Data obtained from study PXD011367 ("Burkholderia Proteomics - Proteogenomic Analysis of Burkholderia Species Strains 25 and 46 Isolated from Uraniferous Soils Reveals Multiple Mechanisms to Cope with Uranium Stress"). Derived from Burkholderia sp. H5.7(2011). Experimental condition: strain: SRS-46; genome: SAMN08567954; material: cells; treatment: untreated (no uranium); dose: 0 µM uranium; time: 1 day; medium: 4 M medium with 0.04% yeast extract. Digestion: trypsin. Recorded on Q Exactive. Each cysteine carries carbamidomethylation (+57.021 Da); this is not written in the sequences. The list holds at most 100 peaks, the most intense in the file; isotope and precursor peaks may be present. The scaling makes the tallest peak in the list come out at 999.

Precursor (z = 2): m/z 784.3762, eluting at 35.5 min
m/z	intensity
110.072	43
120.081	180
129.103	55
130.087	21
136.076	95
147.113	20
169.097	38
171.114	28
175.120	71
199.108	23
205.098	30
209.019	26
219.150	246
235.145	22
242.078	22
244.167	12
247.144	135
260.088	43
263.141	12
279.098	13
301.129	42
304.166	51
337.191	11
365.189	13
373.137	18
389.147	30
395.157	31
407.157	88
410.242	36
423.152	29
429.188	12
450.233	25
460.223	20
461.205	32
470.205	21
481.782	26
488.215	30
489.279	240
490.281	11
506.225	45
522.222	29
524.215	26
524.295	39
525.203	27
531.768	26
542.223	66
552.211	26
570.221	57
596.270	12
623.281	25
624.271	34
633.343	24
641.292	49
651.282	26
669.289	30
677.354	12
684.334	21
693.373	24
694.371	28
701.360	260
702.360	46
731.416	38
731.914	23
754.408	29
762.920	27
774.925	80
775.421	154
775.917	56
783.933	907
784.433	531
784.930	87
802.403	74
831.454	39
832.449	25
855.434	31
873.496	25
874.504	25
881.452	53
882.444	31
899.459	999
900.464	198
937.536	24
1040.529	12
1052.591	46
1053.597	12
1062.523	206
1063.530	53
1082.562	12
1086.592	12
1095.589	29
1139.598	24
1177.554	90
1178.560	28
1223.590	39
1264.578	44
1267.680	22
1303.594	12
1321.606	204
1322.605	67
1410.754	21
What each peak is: y1 175.120, y5 489.279, y7 701.360, y8 802.403, y9 899.459, y9++ 450.233, y10 1062.523, y10++ 531.768, y11 1177.554, y12 1264.578, y13 1321.606, b2 247.144, b3 304.166, b5 506.225, b6 669.289, y7-NH3 684.334, y9-H2O 881.452, y13-H2O 1303.594, b5-H2O 488.215, b6-H2O 651.282, a2 219.150, a6 641.292, internal PT-CO 171.114, internal PT 199.108, internal FG 205.098, internal GSD-H2O 242.078, internal GSD 260.088, internal DY 279.098, internal FGSD 407.157, internal GSDY 423.152, F immonium 120.081, Y immonium 136.076, y5 13C 490.281, y7 13C 702.360, y9 13C 900.464, y10 13C 1063.530, y11 13C 1178.560, y13 13C 1322.605
Leading candidate: VFGSDYPTPDGTGVR
Probability correct: 99%
Also possible: none in contention
Mods: none
Theoretical neutral mass: 1566.7314 Da
Precursor error: +4.1 ppm
Intensity explained: 54%
Cleavages seen: 9 of 14
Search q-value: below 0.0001
Neutral mass: 1566.738 Da